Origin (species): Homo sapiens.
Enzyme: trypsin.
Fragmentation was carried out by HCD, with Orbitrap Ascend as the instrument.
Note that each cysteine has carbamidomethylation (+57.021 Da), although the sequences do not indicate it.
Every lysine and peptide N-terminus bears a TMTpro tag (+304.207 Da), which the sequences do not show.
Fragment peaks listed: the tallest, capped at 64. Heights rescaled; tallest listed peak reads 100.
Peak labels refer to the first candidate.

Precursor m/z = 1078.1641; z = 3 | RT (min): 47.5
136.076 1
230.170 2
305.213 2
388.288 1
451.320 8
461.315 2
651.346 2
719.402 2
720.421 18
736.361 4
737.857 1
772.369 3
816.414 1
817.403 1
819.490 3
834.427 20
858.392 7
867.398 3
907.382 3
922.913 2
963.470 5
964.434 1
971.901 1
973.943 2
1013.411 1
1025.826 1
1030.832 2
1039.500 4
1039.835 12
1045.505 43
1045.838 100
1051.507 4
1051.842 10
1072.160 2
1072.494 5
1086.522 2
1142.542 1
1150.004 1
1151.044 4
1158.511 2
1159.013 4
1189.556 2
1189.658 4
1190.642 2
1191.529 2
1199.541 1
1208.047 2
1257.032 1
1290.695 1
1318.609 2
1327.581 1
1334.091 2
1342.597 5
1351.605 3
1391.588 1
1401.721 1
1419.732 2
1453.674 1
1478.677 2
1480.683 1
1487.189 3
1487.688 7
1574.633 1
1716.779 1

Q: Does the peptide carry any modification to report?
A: Yep: phosphorylation on S10.

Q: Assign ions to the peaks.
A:
| m/z | ion |
|---|---|
| 451.320 | y1 |
| 720.421 | y4 |
| 819.490 | y5 |
| 1290.695 | y10 |
| 1419.732 | y11 |
| 461.315 | b1 |
| 719.402 | b3 |
| 834.427 | b4 |
| 963.470 | b5 |
| 1189.556 | b7 |
| 1318.609 | b8 |
| 737.857 | b9^2 |
| 907.382 | b12^2 |
| 971.901 | b13^2 |
| 1257.032 | b19^2 |
| 1391.588 | b22^2 |
| 1401.721 | y11-18 |
| 1086.522 | y18-98^2 |
| 1151.044 | y19-98^2 |
| 1191.529 | y19-17^2 |
| 816.414 | b4-18 |
| 817.403 | b4-17 |
| 772.369 | b10-98^2 |
| 858.392 | b12-98^2 |
| 922.913 | b13-98^2 |
| 1158.511 | b18-98^2 |
| 1208.047 | b19-98^2 |
| 1342.597 | b22-98^2 |
| 1045.505 | parent-98^3 |
| 1072.160 | parent-18^3 |
| 1072.494 | parent-17^3 |
| 305.213 | cleaved tag |
| 1045.838 | parent-98^3 isotope |
| 1159.013 | b18-98^2 isotope |

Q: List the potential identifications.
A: REEDEPEERS[+79.9663]GDETPGSEVPGDK - 99%

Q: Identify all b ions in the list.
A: b1, b3, b4, b5, b7, b8, b9, b12, b13, b19 and b22.

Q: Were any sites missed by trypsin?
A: 2 found, after R1 and R9.

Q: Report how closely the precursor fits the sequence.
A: Against the calculated m/z of 1078.1640, the error is +0.1 ppm.